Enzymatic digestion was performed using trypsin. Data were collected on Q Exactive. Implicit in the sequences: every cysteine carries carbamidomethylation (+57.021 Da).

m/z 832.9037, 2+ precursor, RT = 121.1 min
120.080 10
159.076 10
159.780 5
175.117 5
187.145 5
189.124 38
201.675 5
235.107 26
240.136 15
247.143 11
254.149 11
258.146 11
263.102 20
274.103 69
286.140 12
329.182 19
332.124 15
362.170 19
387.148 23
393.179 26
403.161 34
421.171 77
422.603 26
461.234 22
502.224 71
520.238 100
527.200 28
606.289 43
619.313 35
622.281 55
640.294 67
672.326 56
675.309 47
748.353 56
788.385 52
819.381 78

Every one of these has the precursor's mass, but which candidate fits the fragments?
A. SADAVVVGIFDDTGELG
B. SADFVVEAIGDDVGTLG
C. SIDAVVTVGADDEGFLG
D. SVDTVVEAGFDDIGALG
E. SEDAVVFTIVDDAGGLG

Answer: B

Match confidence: firm
Assigned peaks: 189.12 y2+, 159.08 b2+, 274.10 b3+, 421.17 b4+, 520.24 b5+, 619.31 b6+, 748.35 b7+, 819.38 b8+, 329.18 y4-H2O+, 403.16 b4-H2O+, 502.22 b5-H2O+, 393.18 a4+, 235.11 int. DF-CO, 240.14 int. VGT-H2O, 247.14 int. FV, 258.15 int. VGT, 263.10 int. DF, 286.14 int. IGD, 362.17 int. DFV, 387.15 int. GDDV, 120.08 immonium F